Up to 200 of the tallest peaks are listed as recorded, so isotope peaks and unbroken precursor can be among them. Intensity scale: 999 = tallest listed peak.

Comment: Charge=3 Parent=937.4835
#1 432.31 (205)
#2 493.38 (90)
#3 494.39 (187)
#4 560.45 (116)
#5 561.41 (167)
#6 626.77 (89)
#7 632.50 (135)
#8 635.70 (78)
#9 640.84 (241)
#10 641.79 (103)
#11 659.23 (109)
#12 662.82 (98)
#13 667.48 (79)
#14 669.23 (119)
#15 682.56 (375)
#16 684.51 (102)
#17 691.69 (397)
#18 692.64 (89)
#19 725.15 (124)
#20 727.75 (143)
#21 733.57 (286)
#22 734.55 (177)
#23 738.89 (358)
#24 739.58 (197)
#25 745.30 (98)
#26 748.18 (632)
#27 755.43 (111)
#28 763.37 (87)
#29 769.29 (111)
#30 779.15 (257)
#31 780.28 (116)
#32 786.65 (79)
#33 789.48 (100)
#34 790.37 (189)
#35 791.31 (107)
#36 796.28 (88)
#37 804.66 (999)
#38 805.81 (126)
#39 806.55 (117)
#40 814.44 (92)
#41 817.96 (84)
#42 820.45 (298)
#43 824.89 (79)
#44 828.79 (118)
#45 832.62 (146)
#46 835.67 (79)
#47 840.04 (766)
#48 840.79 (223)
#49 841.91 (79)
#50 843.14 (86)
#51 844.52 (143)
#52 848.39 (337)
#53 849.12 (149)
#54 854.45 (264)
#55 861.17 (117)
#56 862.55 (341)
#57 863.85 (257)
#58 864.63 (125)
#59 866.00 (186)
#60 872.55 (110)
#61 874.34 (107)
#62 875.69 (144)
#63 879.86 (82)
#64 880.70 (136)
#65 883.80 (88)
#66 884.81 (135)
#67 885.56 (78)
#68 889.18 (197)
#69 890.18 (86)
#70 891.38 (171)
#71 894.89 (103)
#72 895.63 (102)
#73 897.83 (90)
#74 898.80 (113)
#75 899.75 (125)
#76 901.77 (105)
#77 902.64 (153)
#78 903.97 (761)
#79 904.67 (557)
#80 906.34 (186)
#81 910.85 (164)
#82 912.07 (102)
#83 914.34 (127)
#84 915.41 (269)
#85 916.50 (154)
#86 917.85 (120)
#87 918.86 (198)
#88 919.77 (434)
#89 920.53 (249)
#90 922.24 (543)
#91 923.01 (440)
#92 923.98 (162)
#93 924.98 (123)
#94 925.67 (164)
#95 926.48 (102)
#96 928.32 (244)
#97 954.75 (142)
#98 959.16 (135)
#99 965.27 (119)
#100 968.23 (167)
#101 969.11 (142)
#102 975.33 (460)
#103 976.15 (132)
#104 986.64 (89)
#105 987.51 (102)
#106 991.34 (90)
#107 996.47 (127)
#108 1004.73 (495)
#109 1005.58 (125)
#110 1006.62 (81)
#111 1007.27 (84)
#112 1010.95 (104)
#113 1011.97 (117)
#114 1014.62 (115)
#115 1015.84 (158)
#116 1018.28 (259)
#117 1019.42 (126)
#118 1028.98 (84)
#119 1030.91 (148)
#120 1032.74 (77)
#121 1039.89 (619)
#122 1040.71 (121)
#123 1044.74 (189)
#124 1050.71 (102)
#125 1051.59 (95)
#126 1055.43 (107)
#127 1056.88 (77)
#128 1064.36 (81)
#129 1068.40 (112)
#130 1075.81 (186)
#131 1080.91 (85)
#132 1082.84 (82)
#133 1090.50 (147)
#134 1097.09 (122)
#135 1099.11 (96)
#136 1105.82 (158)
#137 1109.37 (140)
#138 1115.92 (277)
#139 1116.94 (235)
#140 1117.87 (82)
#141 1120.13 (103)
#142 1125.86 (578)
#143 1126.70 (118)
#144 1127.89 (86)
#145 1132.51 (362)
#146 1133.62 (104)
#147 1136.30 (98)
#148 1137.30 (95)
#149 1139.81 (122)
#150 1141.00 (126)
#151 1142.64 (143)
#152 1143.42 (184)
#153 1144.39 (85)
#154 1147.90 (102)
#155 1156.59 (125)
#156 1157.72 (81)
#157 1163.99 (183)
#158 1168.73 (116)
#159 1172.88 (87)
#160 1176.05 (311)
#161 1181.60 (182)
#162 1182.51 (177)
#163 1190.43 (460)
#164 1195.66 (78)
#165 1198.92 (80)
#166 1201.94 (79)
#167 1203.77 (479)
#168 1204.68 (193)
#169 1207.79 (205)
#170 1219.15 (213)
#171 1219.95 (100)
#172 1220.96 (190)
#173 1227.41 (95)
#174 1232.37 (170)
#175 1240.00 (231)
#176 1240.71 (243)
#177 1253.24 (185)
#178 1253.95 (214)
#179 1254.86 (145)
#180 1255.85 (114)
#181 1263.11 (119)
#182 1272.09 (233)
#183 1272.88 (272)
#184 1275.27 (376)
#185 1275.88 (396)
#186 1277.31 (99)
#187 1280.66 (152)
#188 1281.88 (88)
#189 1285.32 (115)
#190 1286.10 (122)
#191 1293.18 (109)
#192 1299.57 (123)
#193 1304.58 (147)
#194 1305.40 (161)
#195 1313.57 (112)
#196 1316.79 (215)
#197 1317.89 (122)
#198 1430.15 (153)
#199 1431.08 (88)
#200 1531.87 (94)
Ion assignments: b15²⁺ = 804.66 | b16²⁺ = 840.04 | b17²⁺ = 903.97 | b14²⁺ = 748.18 | b20²⁺ = 1039.89 | b22²⁺ = 1125.86 | y10 = 1004.73 | y12 = 1203.77 | b23²⁺ = 1190.43 | b19²⁺ = 975.33 | b13²⁺ = 691.69 | b25²⁺ = 1275.27 | b13-H2O²⁺ = 682.56 | y11 = 1132.51 | y8 = 862.55 | y7 = 733.57 | y13 = 1316.79 | y4 = 432.31 | y12+i = 1204.68 | b10 = 1044.74 | y7+i = 734.55 | y5 = 561.41 | y24²⁺ = 1305.40 | b8 = 832.62 | y6 = 632.50 | y10+i = 1005.58 | y13+i = 1317.89 | y20²⁺ = 1068.40 | y13²⁺ = 659.23 | y11+i = 1133.62 | y10-H2O = 986.64
First choice: SGGFVEVRPDHVTILAQAAETAEGIDK (almost certain, 99%)
Mods: none
Molecular formula: C122H196N34O42
Error: +1.4 ppm
Intensity explained: 30%
Cleavages seen: 15 of 26
Measured neutral mass: 2809.429 Da
Termini: one end was not made by the enzyme

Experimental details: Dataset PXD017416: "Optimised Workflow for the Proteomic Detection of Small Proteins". Organism(s): Bacillus subtilis subsp. subtilis str. 168. Sample details: strain: 168 trp+; material: cells (intracellular proteins); extract: Lys-C digest; method: LTQ Orbitrap Elite, CID. These are CID spectra. Fragment masses are of low resolution, good to about 0.5 m/z.